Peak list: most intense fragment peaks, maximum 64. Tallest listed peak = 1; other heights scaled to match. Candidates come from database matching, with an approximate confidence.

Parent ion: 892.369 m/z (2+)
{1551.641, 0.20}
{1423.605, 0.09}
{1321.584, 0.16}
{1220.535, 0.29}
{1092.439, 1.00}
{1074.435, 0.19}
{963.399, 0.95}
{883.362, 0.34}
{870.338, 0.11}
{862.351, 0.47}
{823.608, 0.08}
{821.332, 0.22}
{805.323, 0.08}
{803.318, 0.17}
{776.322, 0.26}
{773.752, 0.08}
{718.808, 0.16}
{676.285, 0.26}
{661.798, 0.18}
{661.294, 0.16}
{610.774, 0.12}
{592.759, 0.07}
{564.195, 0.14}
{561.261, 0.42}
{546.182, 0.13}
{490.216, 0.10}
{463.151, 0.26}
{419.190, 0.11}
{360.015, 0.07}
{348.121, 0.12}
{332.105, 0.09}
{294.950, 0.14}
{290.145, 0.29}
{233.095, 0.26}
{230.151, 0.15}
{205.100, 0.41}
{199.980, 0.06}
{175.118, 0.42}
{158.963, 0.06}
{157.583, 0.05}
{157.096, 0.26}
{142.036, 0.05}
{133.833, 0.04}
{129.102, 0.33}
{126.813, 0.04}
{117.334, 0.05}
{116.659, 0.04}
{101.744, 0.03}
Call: TMDDTKETGEDAAEDR (secure, 99%)
PTMs: none; Elemental formula: C68H110N20O34S; Matched intensity: 82%; Bond coverage: 13 of 15
Annotation:
  175.118 y1
  205.100 a2
  230.151 int. TK
  233.095 b2
  290.145 y2
  332.105 int. DDT
  348.121 b3
  419.190 y3
  463.151 b4
  546.182 b5-H2O
  561.261 y5
  564.195 b5
  610.774 y11(2+)
  661.294 y12(2+)
  661.798 y12(2+) M+1
  676.285 y6
  718.808 y13(2+)
  776.322 y14(2+)
  803.318 b7-H2O
  805.323 y7
  821.332 b7
  862.351 y8
  883.362 p-H2O(2+)
  963.399 y9
  1074.435 y10-H2O
  1092.439 y10
  1220.535 y11
  1321.584 y12
  1551.641 y14

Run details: Sample organism: Xenopus laevis. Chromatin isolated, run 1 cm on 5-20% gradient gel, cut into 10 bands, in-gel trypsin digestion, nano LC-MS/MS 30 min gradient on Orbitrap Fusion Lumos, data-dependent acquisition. Recorded for this sample: material: egg extract replicating chromatin; fraction: band 06. enzyme=trypsin. Source instrument: Orbitrap Fusion Lumos.